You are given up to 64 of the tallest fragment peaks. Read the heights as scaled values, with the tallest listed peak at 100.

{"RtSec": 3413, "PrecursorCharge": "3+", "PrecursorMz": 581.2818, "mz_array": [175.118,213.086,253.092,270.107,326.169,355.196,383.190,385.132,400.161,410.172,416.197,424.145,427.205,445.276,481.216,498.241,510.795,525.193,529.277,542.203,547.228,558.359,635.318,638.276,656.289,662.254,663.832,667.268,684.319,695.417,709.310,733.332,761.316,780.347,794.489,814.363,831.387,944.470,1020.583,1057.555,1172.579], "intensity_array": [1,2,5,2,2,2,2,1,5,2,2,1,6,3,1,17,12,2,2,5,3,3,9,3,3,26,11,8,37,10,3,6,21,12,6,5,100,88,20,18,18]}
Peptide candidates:
1. AATGDGPDIIFWAHDR (near certain)
Mass error: +0.9 ppm | Explained intensity: 72% | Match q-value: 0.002 | Source protein: Maltose/maltodextrin-binding periplasmic protein (malE, P0AEX9) | Species: Escherichia coli | Neutral mass: 1740.824 Da
Peak identities:
m/z 175.118: y1
m/z 213.086: PD internal
m/z 253.092: HD internal
m/z 270.107: DGP internal
m/z 326.169: PDI internal
m/z 383.190: GPDI internal
m/z 385.132: DGPD internal
m/z 416.197: y6 2+
m/z 427.205: y3
m/z 481.216: y4-NH3
m/z 498.241: y4
m/z 529.277: y8 2+
m/z 635.318: y10 2+
m/z 663.832: y11 2+
m/z 667.268: b8-H2O
m/z 684.319: y5
m/z 780.347: b9-H2O
m/z 814.363: y6-NH3
m/z 831.387: y6
m/z 944.470: y7
m/z 1057.555: y8
m/z 1172.579: y9

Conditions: The biological source of the sample is Solanum tuberosum. Recorded for this sample: material: recombinant protein (GST-StBPA) in vitro kinase reaction; treatment: MBP-StBAK1 kinase domain. Protease: trypsin. Measurements were performed with Q Exactive as the instrument.